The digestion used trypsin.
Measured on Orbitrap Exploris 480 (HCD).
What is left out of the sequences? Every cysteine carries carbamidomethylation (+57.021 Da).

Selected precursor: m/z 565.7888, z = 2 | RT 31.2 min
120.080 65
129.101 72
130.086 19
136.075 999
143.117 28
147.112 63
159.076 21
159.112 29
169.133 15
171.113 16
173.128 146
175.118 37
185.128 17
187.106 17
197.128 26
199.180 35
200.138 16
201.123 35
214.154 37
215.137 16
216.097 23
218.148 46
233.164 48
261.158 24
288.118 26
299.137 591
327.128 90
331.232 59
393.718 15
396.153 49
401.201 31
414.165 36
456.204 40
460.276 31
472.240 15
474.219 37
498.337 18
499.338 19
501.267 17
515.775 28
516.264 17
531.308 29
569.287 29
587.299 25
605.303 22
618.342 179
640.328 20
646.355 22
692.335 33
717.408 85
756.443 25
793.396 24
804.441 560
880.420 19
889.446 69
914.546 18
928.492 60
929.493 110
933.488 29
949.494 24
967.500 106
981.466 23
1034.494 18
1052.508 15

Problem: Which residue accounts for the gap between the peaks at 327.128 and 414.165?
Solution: Difference 87.037, in line with serine (S) (residue mass 87.032).

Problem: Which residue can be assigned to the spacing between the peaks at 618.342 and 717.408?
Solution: It works out to 99.066, which fits valine (V) (residue mass 99.068).

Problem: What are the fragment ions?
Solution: 147.112: y1, 218.148: y2, 331.232: y3, 460.276: y4, 531.308: y5, 618.342: y6, 717.408: y7, 804.441: y8, 967.500: y9, 327.128: b2, 414.165: b3, 129.101: y1-H2O, 130.086: y1-NH3, 200.138: y2-H2O, 201.123: y2-NH3, 393.718: y8-H2O++, 949.494: y9-H2O, 396.153: b3-H2O, 299.137: a2, 159.076: internal SA, 159.112: internal SV-CO, 185.128: internal LA, 187.106: internal SV, 288.118: internal SAE, 401.201: internal SAEL, 136.075: immonium Y

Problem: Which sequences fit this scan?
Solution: YYSVSAELAK
Probability: 99%

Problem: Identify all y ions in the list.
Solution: y1, y2, y3, y4, y5, y6, y7, y8 and y9.

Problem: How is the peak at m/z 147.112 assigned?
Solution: Ion y1 is the peak at m/z 147.112: the last residue (K), charge 1+.

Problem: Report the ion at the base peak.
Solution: The ion immonium Y gives the peak at m/z 136.075; it corresponds to the immonium ion of tyrosine.